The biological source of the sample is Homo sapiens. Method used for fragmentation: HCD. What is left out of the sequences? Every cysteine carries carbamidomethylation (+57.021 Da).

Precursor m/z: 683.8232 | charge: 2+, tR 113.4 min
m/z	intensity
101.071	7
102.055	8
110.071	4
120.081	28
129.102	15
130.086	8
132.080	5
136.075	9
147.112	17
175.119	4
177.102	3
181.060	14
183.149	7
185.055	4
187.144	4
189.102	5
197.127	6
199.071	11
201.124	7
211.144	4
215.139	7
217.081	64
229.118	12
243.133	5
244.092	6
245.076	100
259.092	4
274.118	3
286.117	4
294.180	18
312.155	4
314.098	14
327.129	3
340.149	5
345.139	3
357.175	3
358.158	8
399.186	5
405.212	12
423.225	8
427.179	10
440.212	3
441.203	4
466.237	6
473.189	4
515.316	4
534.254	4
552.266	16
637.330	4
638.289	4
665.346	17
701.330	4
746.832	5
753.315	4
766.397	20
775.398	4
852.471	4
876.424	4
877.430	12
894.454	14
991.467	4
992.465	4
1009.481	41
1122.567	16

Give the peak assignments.
ion	m/z
y1 +K	147.11
y2 +F	294.18
y3 +E	423.23
y4 +E	552.27
y5 +L	665.35
y6 +T	766.40
y7 +Q	894.45
y8 +D	1009.48
y9 +L	1122.57
b2 +DE	245.08
b3 +L	358.16
b4 +D	473.19
y1-H2O	129.10
y1-NH3	130.09
y3-H2O	405.21
y4-H2O	534.25
y7-NH3	877.43
y8-H2O	991.47
y8-NH3	992.47
b3-H2O	340.15
a2	217.08
TL-CO internal	187.14
TL-H2O internal	197.13
LD-CO internal	201.12
TL internal	215.14
LD internal	229.12
EL internal	243.13
DQ internal	244.09
EE internal	259.09
DQT-H2O internal	327.13
DQT internal	345.14
LDQ internal	357.18
imm Q	101.07
imm E	102.06
imm F	120.08

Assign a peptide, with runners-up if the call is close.
DELDQTLEEFK (prob. 99%)

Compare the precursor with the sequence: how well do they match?
Referenced to the computed m/z of 683.8223, the error is +1.4 ppm.

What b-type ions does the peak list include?
b2, b3 and b4.